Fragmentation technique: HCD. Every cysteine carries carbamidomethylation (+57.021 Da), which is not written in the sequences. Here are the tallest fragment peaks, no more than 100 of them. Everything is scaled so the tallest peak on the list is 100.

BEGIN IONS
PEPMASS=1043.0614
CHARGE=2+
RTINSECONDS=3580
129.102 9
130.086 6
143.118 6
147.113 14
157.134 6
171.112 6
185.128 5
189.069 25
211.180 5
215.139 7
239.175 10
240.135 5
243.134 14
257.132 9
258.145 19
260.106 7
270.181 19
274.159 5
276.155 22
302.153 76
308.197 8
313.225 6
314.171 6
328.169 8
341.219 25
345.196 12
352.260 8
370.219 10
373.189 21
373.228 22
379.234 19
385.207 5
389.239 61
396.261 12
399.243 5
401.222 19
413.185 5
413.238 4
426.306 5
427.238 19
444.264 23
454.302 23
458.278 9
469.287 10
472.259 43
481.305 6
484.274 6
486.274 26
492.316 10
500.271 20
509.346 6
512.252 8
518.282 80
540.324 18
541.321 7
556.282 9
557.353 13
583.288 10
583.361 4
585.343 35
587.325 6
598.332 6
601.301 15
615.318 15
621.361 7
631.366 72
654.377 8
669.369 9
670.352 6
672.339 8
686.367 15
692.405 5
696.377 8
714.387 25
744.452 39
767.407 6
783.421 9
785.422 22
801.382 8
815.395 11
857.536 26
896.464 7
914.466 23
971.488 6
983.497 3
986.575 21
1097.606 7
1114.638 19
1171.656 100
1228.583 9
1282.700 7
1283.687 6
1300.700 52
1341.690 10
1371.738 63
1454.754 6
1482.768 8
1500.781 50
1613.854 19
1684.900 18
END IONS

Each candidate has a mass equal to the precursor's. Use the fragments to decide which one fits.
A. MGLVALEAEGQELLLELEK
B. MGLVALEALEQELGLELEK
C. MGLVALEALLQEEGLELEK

A - MGLVALEAEGQELLLELEK.

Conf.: 99%
Interpreted peaks: 1171.66 (y10), 518.28 (y4), 302.15 (b3), 631.37 (y5), 1371.74 (y12), 389.24 (y3), 1300.70 (y11), 1500.78 (y13), 472.26 (b5), 744.45 (y6), 585.34 (b6), 857.54 (y7), 714.39 (b7), 189.07 (b2), 341.22 (internal GLVA), 914.47 (b9), 444.26 (a5), 785.42 (b8), 373.23 (a4), 276.16 (y2), 986.58 (y8), 500.27 (y4-H2O), 401.22 (b4), 258.15 (y2-H2O), 270.18 (internal GLV), 1114.64 (y9), 1613.85 (y14), 1684.90 (y15), 686.37 (y12^2), 147.11 (y1), 243.13 (internal LE), 129.10 (y1-H2O), 1228.58 (b12), 1482.77 (y13-H2O), 696.38 (b7-H2O), 215.14 (internal LE-CO), 1097.61 (y9-NH3), 1282.70 (y11-H2O), 130.09 (y1-NH3), 171.11 (internal GL), 314.17 (internal ALE), 1454.75 (b14), 157.13 (internal AL-CO), 484.27 (internal QELL), 143.12 (internal GL-CO), 971.49 (b10), 767.41 (b8-H2O), 185.13 (internal AL), 385.21 (internal ALEA), 274.16 (a3), 413.24 (internal VALE)